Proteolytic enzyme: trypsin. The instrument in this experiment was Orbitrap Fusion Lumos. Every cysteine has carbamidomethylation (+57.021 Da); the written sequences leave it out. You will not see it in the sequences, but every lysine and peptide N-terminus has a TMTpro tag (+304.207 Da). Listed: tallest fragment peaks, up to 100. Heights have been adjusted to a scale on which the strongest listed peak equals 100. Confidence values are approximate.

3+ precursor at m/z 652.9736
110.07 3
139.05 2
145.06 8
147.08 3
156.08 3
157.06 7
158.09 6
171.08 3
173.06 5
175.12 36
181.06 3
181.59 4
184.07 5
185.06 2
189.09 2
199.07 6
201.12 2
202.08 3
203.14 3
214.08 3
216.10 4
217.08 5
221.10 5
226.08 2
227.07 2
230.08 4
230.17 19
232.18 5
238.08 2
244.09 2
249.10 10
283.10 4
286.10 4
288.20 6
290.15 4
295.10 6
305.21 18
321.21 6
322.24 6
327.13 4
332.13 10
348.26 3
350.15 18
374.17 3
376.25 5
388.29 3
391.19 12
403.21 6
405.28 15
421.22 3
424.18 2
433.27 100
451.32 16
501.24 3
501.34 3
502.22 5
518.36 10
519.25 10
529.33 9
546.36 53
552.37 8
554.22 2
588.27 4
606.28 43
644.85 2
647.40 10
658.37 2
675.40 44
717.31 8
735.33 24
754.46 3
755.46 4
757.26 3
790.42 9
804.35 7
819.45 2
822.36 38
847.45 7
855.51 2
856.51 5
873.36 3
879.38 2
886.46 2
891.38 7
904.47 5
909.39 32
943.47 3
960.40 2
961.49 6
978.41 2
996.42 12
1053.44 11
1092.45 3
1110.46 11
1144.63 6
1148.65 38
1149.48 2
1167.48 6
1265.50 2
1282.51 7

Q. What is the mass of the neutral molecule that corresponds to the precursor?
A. 1955.899 Da, the result of (m/z minus 1.00728) times 3.

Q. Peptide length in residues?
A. 16 residues long.

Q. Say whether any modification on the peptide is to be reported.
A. Yes. Modification entry: deamidation on N4.

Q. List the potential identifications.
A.
1) QLEN[Deamidated]GGGSSSESQTDR (high)

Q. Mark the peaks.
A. 433.27 b_1, 546.36 b_2, 675.40 b_3, 606.28 y_5, 822.36 y_7, 175.12 y_1, 909.39 y_8, 735.33 y_6, 305.21 intact tag, 405.28 a_1, 391.19 y_3, 996.42 y_9, 1110.46 y_11, 1053.44 y_10, 647.40 a_3, 518.36 a_2, 519.25 y_4, 790.42 b_4, 529.33 b_2-NH3, 145.06 int. GS, 717.31 y_6-H2O, 1282.51 y_13, 847.45 b_5, 891.38 y_8-H2O, 804.35 y_7-H2O, 1167.48 y_12, 961.49 b_7, 158.09 y_1-NH3, 199.07 int. SE-H2O, 217.08 int. SE, 173.06 int. N[Deamidated]G, 184.07 int. GGS-H2O, 904.47 b_6, 502.22 y_4-NH3, 216.10 int. SQ, 290.15 y_2, 230.08 int. N[Deamidated]GG, 588.27 y_5-H2O, 943.47 b_7-H2O, 1092.45 y_11-H2O, 202.08 int. GGS, 374.17 y_3-NH3, 501.24 y_4-H2O, 658.37 b_3-NH3, 978.41 y_9-H2O, 886.46 b_6-H2O, 1149.48 y_12-H2O, 189.09 int. SE-CO, 819.45 a_5

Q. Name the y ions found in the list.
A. y1, y2, y3, y4, y5, y6, y7, y8, y9, y10, y11, y12 and y13.

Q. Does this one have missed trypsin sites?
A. Zero.

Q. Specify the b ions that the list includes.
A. b1, b2, b3, b4, b5, b6 and b7.

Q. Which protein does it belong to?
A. Nuclear pore complex protein Nup50 (Nup50, Q9JIH2), residues 199 to 214.